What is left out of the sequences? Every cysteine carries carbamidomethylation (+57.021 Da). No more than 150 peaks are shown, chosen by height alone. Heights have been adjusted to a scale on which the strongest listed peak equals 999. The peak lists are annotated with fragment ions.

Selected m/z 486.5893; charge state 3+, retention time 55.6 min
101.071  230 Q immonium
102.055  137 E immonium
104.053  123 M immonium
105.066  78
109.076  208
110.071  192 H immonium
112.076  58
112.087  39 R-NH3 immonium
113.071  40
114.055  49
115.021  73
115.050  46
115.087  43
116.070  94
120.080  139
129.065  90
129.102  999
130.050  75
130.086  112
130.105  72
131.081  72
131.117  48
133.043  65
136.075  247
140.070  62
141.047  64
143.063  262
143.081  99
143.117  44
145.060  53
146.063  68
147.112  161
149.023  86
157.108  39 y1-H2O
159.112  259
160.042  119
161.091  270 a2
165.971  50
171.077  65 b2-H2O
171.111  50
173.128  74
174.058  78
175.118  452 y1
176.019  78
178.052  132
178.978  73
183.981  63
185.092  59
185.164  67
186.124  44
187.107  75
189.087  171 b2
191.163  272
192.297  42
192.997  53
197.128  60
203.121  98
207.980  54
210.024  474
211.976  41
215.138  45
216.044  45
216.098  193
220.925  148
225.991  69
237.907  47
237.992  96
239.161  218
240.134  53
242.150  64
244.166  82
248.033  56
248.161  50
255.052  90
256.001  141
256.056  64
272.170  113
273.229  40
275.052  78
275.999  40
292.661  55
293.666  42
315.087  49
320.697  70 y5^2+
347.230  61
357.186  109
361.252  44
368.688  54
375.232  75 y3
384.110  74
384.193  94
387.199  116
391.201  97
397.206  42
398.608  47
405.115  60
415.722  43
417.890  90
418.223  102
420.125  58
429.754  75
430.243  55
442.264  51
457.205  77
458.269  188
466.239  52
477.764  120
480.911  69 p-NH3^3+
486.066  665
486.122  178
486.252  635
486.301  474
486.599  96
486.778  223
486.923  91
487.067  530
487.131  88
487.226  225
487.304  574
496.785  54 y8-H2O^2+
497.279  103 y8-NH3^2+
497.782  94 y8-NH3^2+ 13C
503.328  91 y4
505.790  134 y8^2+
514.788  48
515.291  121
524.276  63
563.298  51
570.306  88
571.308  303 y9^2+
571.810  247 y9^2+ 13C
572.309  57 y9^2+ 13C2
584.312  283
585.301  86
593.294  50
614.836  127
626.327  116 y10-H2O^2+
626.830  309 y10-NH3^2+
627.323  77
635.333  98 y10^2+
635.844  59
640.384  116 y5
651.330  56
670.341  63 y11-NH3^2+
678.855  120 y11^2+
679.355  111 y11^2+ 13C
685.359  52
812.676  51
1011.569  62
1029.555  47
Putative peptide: TSQMQELHKSLR
Confidence: 99%
Modified residues: none
Calculated monoisotopic mass: 1456.7456 Da
Mass error: +0.3 ppm
Order taken from the database: Q5-L7, S10-L11

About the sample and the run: Species in the dataset: Homo sapiens and Mus musculus. The digestion used trypsin. Data acquired on Q Exactive.